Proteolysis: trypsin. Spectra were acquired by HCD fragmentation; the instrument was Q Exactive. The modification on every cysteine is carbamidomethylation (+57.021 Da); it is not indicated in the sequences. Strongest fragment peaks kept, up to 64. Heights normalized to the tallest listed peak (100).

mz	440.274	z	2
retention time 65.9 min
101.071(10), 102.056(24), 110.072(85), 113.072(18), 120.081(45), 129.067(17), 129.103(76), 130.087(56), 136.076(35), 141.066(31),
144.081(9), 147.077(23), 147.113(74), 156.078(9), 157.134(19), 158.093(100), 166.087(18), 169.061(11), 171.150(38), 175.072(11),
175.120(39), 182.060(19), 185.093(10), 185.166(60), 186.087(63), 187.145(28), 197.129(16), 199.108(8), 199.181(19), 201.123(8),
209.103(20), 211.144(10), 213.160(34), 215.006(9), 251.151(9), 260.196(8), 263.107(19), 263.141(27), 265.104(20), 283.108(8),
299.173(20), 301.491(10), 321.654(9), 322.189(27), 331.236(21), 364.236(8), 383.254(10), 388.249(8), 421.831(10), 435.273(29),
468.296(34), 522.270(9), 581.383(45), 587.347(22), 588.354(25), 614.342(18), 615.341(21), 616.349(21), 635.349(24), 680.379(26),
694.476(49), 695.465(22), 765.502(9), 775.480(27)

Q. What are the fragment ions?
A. y1 (147.113), y2 (260.196), y3 (331.236), y4 (468.296), y5 (581.383), y7 (765.502), y7^2 (383.254), b2 (186.087), b3 (299.173), y1-18 (129.103), y1-17 (130.087), b2-17 (169.061), a2 (158.093), int IHA (322.189), int LIH (364.236), int ALIH (435.273), imm. H (110.072)

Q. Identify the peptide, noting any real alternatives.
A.
- NALIHALK (very high)

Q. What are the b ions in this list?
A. b2 and b3.